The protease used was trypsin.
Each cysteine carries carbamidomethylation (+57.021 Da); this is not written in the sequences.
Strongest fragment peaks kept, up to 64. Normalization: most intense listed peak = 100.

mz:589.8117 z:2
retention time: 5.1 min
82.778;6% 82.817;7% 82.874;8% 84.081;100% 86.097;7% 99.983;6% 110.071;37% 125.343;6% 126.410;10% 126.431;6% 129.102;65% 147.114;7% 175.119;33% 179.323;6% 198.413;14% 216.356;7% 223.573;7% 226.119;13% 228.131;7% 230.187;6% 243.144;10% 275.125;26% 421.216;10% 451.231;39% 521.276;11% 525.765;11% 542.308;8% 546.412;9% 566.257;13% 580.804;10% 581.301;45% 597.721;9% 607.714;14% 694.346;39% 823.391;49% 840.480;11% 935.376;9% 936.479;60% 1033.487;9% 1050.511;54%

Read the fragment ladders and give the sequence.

Precursor (2+) at m/z 589.8117: neutral mass 1177.609 Da.

y-ion series, C-terminus onward, starting at 19.018 (water plus a proton):
y1 175.119: +156.101 = R
y3 451.231: +276.112 = a mass that would fit E + F
y4 566.257: +115.026 = D
y5 694.346: +128.089 = K
y6 823.391: +129.045 = E
y7 936.479: +113.088 = L/I
y8 1050.511: +114.032 = N
Whole peptide (MH+) minus the last y ion: 128.11 = K

So far the sequence reads KNLEKD(276.112 Da)R, with masses in place of the unread parts. Read L as L or I.

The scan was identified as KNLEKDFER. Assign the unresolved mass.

276.112: FE, 276.111 by calculation
Peptide mass: 1177.609 Da (calculated).

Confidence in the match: 99%
Assigned peaks:
ion	m/z
immonium K-NH3	84.081
y(7)	936.479
y(8)	1050.511
y(6)	823.391
precursor-NH3²⁺	581.301
y(3)	451.231
y(5)	694.346
y(1)	175.119
y(4)	566.257
b(2)-NH3	226.119
y(8)²⁺	525.765
precursor-H2O²⁺	580.804
b(2)	243.144
y(8)-NH3	1033.487
immonium L/I	86.097